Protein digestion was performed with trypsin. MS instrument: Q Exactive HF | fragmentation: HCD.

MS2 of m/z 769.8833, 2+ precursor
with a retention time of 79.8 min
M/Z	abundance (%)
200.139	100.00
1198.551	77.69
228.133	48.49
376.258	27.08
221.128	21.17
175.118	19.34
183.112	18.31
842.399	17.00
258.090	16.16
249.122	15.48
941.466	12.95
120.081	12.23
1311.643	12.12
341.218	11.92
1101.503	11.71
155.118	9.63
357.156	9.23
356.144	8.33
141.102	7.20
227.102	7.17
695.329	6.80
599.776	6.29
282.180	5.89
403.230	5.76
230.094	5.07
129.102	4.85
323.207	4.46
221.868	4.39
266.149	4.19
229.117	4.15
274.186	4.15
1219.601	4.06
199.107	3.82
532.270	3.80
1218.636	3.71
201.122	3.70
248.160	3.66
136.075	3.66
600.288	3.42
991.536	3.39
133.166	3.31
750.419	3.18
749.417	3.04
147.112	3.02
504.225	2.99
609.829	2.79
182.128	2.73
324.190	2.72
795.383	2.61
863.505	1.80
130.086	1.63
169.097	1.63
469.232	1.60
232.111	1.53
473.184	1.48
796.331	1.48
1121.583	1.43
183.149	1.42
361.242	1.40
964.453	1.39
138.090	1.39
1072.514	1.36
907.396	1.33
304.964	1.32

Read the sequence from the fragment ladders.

Taking the precursor at m/z 769.8833 with its charge of 2+, we get a neutral mass of 1537.752 Da.

In the y series, reading runs from the C-terminus and begins at water plus a proton (19.018):
y1 175.118: +156.100 = R
y3 403.230: +228.112 = a gap consistent with D + L/I, or E + V, or M + P
y4 532.270: +129.040 = E
y5 695.329: +163.059 = Y
y6 842.399: +147.070 = F
y7 941.466: +99.067 = V
y8 1101.503: +160.037 = C(+57.02)
y9 1198.551: +97.048 = P
y10 1311.643: +113.092 = L/I
MH+ minus the last y ion: 227.12 = a gap consistent with L/I + N, or Q + V

Reading from the N-terminal end, the b series starts at a proton (1.007):
b2 228.133: +227.126 = a gap consistent with A + R, or L/I + N, or Q + V
b3 341.218: +113.085 = L/I

Result: [227.126]LPC[Carbamidomethyl]VFYE[228.112]R, incomplete where a mass is shown. L stands for leucine or isoleucine, which have the same mass.

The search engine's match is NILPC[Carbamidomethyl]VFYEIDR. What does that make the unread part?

NI weighs 227.127, for the gap of 227.126.
ID weighs 228.111, for the gap of 228.112.
Whole peptide: calculated 1537.760 Da, measured 1537.752.

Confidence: confident
Interpreted peaks:
m/z 120.081: F immonium
m/z 136.075: Y immonium
m/z 175.118: y1
m/z 200.139: a2
m/z 201.122: internal ID-CO
m/z 228.133: b2
m/z 229.117: internal ID
m/z 230.094: internal PC[Carbamidomethyl]-CO
m/z 258.090: internal PC[Carbamidomethyl]
m/z 323.207: b3-H2O
m/z 324.190: b3-NH3
m/z 341.218: b3
m/z 357.156: internal PC[Carbamidomethyl]V
m/z 403.230: y3
m/z 504.225: internal PC[Carbamidomethyl]VF
m/z 532.270: y4
m/z 599.776: y9 2+
m/z 695.329: y5
m/z 796.331: internal PC[Carbamidomethyl]VFYE
m/z 842.399: y6
m/z 941.466: y7
m/z 1101.503: y8
m/z 1198.551: y9
m/z 1311.643: y10